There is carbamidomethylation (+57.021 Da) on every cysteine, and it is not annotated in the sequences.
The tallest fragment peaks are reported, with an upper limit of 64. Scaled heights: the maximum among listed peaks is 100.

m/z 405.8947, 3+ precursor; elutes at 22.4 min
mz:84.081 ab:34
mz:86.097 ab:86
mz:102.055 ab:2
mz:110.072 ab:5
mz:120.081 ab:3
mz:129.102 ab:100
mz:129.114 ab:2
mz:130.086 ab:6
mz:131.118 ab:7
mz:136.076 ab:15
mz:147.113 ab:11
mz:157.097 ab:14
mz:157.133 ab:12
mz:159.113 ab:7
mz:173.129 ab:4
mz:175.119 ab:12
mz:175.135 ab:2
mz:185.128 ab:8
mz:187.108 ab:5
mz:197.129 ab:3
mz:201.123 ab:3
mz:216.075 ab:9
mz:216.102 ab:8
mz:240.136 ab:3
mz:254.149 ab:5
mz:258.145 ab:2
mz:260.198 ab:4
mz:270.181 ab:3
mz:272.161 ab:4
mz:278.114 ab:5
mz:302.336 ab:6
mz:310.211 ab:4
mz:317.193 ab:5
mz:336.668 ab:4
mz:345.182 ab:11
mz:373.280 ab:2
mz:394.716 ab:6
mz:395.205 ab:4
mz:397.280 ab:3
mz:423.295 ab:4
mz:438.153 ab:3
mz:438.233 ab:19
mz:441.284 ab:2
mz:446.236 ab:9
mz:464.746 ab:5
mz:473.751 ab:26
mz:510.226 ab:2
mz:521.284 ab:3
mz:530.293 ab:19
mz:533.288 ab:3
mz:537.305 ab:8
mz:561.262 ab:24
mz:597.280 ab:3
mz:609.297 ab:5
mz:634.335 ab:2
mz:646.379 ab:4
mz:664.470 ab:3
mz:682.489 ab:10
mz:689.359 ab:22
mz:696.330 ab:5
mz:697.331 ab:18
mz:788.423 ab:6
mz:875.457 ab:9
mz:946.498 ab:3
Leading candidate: GVLASVKDEAAR
Estimated probability: 0.99
Formula: C51H90N16O18; Calculated monoisotopic mass: 1214.6619 Da; Cleavages seen: 9 of 11; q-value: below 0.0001; Protein: SSU ribosomal protein S9P/S16 (QR46_0337, A0A132NZX8); Protein positions: 147-158; Taxon: Giardia duodenalis; Neutral mass: 1214.662 Da
Interpreted peaks:
mz:84.081 ab:34 K-NH3 immonium
mz:86.097 ab:86 L/I immonium
mz:102.055 ab:2 E immonium
mz:110.072 ab:5 ?
mz:120.081 ab:3 ?
mz:129.102 ab:100 a2
mz:129.114 ab:2 R immonium
mz:130.086 ab:6 ?
mz:131.118 ab:7 ?
mz:136.076 ab:15 ?
mz:147.113 ab:11 ?
mz:157.097 ab:14 b2
mz:157.133 ab:12 int. LA-CO
mz:159.113 ab:7 int. SV-CO
mz:173.129 ab:4 ?
mz:175.119 ab:12 y1
mz:175.135 ab:2 ?
mz:185.128 ab:8 int. LA
mz:187.108 ab:5 int. SV
mz:197.129 ab:3 ?
mz:201.123 ab:3 ?
mz:216.075 ab:9 ?
mz:216.102 ab:8 ?
mz:240.136 ab:3 int. ASV-H2O
mz:254.149 ab:5 int. LAS-H2O
mz:258.145 ab:2 int. ASV
mz:260.198 ab:4 ?
mz:270.181 ab:3 b3
mz:272.161 ab:4 int. LAS
mz:278.114 ab:5 ?
mz:302.336 ab:6 ?
mz:310.211 ab:4 ?
mz:317.193 ab:5 y3
mz:336.668 ab:4 y6-NH3++
mz:345.182 ab:11 y6++
mz:373.280 ab:2 ?
mz:394.716 ab:6 y7++
mz:395.205 ab:4 ?
mz:397.280 ab:3 ?
mz:423.295 ab:4 ?
mz:438.153 ab:3 ?
mz:438.233 ab:19 y8++
mz:441.284 ab:2 ?
mz:446.236 ab:9 y4
mz:464.746 ab:5 y9-H2O++
mz:473.751 ab:26 y9++
mz:510.226 ab:2 ?
mz:521.284 ab:3 b11++
mz:530.293 ab:19 y10++
mz:533.288 ab:3 ?
mz:537.305 ab:8 ?
mz:561.262 ab:24 y5
mz:597.280 ab:3 ?
mz:609.297 ab:5 ?
mz:634.335 ab:2 ?
mz:646.379 ab:4 ?
mz:664.470 ab:3 ?
mz:682.489 ab:10 ?
mz:689.359 ab:22 y6
mz:696.330 ab:5 ?
mz:697.331 ab:18 ?
mz:788.423 ab:6 y7
mz:875.457 ab:9 y8
mz:946.498 ab:3 y9

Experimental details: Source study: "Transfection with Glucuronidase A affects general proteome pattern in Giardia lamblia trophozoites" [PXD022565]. The sample was obtained from Giardia duodenalis assemblage B. The peptides come from proteins digested with trypsin. Run on Q Exactive HF, fragmented with HCD.